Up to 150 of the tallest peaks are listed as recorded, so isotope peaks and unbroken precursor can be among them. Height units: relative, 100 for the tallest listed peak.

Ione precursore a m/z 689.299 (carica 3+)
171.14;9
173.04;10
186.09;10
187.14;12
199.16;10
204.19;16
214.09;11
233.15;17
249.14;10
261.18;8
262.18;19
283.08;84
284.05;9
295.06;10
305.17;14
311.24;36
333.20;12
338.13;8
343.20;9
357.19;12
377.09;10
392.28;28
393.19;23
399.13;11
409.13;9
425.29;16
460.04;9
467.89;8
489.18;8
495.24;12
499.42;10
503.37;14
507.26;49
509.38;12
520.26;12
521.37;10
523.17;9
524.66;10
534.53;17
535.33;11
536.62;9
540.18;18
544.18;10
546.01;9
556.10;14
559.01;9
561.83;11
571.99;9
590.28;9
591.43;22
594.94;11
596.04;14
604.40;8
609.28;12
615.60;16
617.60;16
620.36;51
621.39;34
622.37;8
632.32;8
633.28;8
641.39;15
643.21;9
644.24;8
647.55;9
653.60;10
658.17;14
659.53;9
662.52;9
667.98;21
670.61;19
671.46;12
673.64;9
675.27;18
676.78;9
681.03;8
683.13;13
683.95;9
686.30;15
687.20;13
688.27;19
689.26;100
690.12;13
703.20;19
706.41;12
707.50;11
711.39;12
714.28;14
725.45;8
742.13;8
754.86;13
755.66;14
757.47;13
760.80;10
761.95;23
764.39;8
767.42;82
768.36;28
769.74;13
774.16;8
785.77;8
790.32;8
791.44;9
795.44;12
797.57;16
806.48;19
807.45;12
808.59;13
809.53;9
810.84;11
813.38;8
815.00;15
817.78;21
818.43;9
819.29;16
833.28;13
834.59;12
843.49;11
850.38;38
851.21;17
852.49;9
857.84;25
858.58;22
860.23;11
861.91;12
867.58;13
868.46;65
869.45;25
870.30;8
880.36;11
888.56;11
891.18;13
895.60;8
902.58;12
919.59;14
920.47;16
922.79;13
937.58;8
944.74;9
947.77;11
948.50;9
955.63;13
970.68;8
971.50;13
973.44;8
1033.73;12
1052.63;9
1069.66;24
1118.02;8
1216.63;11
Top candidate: YFNDYFM(ox)NSTFLDSTGK - 0.99
PTMs: oxidation on M7
Molecular formula: C94H128N20O31S
Bonds covered: 11 of 16
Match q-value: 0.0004
Protein's organism: Ruminiclostridium cellulolyticum
Order taken from the database: Y1-F2, Y5-F6, M7-S9, G16-K17
Matched peaks:
m/z 204.19: y2
m/z 283.08: a2
m/z 305.17: y3
m/z 311.24: b2
m/z 392.28: y4
m/z 425.29: b3
m/z 507.26: y5
m/z 523.17: b4-NH3
m/z 540.18: b4
m/z 620.36: y6
m/z 686.30: b5-NH3
m/z 767.42: y7
m/z 768.36: y7 iso1
m/z 850.38: b6
m/z 851.21: b6 iso1
m/z 868.46: y8
m/z 869.45: y8 iso1
m/z 1216.63: y11

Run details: Enzyme: trypsin. The instrument was LTQ Orbitrap Elite, and the fragmentation method was HCD. Expect fragment mass errors of up to 0.5 m/z.